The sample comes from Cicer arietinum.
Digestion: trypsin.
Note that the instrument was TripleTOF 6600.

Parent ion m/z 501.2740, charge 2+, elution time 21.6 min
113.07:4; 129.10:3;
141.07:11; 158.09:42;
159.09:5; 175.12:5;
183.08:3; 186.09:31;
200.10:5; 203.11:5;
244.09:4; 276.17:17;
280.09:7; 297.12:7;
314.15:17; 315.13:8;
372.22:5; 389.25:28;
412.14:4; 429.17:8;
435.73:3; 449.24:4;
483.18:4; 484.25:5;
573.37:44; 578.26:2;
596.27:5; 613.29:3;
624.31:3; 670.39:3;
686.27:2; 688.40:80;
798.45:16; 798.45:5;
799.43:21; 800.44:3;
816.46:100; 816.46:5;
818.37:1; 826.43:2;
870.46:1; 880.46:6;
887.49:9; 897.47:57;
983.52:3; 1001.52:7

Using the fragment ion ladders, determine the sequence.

Precursor record: m/z 501.2740 | charge 2+ | neutral mass 1000.533 Da.

For the y series, read from the C-terminus and start from water plus a proton (19.018):
y1 175.12: +156.10 = R
y2 276.17: +101.05 = T
y3 389.25: +113.08 = L/I
y5 573.37: +184.12 = tentatively A + L/I, order unknown
y6 688.40: +115.03 = D
y7 816.46: +128.06 = Q
y8 887.49: +71.03 = A
MH+ - last y ion: 114.05 = N

In the b series, reading runs from the N-terminus and begins at a proton (1.007):
b2 186.09: +185.08 = tentatively A + N, or G + Q, order unknown
b3 314.15: +128.06 = Q
b4 429.17: +115.02 = D
b6 613.29: +184.12 = tentatively A + L/I, order unknown
From the last b ion up to MH+ less water: 370.24 = a gap of unknown composition

These singly charged ions give only part of the sequence: NAQD[gap 184.12]LTR. L = Leu or Ile.

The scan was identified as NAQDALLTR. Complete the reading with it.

184.12: AL, 184.121 by calculation
Total: 1000.530 Da calculated, 1000.533 Da from the precursor.

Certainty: very high
Peaks accounted for: a2 = 158.09, y1 = 175.12, b2 = 186.09, internal AQ = 200.10, internal QD = 244.09, y2 = 276.17, b3-17 = 297.12, b3 = 314.15, internal AQD = 315.13, y3-17 = 372.22, y3 = 389.25, b4-17 = 412.14, b4 = 429.17, y8-17^2 = 435.73, b5-17 = 483.18, y5 = 573.37, b6-17 = 596.27, b6 = 613.29, y6-18 = 670.39, y6 = 688.40, y7-18 = 798.45, y7-17 = 799.43, y7 = 816.46, y8-17 = 870.46, y8 = 887.49